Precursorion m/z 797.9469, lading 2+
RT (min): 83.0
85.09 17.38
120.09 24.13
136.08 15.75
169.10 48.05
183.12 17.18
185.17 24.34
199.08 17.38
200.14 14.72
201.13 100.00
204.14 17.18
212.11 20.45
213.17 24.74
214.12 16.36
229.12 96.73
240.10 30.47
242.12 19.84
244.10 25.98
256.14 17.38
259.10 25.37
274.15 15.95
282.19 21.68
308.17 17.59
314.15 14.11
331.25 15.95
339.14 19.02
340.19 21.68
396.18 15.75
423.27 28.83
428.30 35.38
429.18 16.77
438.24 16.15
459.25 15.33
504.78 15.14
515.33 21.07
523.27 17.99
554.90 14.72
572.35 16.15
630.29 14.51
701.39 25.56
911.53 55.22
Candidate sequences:
  EVIVENPLEGSPALK (prob. 90%)
Formula: C71H119N17O24; Precursor error: +11.2 ppm; Bonds covered: 7 of 14; Measured neutral mass: 1593.879 Da; Residues the ladder does not order: E1-V2, I3-N6, P7-L8, A13-K15
Peaks accounted for: 201.13 [a2]; 229.12 [b2]; 242.12 [int. GSP]; 256.14 [int. SPA]; 282.19 [int. PAL]; 331.25 [y3]; 340.19 [int. PLE]; 423.27 [b4-H2O]; 428.30 [y4]; 504.78 [y10-NH3++]; 515.33 [y5]; 572.35 [y6]; 701.39 [y7]; 911.53 [y9]

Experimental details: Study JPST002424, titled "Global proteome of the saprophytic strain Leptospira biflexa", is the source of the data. Sample conditions: organism: Leptospira biflexa; strain: serovar Patoc strain Patoc 1 (Paris); fraction: gel section 9. For digestion, trypsin was used. Recorded on Q Exactive.